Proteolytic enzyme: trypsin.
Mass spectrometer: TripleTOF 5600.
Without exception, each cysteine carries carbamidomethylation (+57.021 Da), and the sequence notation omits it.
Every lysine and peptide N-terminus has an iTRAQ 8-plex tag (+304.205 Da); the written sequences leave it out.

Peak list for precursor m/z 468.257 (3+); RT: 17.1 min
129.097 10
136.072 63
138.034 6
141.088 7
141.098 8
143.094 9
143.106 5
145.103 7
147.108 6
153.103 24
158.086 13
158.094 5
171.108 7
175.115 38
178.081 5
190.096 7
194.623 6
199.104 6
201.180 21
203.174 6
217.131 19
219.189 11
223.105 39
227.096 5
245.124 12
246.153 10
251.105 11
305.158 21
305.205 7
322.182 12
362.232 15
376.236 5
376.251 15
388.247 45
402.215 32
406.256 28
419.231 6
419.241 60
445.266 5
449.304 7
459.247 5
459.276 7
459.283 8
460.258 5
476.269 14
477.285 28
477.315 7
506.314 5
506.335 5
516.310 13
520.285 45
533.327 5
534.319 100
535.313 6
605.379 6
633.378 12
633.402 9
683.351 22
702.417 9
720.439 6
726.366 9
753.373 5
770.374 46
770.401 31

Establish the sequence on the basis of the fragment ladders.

Neutral precursor mass: 1401.749 Da, from m/z 468.257 at charge 3+.

y-ion ladder, read starting at the C-terminus, from H2O plus a proton (19.018):
y1 175.115: +156.097 = R
y2 322.182: +147.067 = F
y3 419.241: +97.059 = P
y4 520.285: +101.044 = T
y5 683.351: +163.066 = Y
y6 770.374: +87.023 = S
Step from the last y ion to MH+: 632.38 = a gap of unknown composition

The b ladder begins at 1.007 (a proton) and is read from the N-terminus:
b1 406.256: +405.249 = T with the terminal +304.21
b2 477.285: +71.029 = A
b3 534.319: +57.034 = G
b4 633.378: +99.059 = V

Matched peptide: TAGVSYTPFR. Calculated mass: 1401.756 Da.

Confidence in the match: high, 99%
Assigned peaks: 158.094 [y1-NH3], 175.115 [y1], 305.158 [y2-NH3], 322.182 [y2], 402.215 [y3-NH3], 406.256 [b1], 419.241 [y3], 449.304 [a2], 459.283 [b2-H2O], 477.285 [b2], 506.314 [a3], 516.310 [b3-H2O], 520.285 [y4], 534.319 [b3], 633.378 [b4], 683.351 [y5], 702.417 [b5-H2O], 770.374 [y6]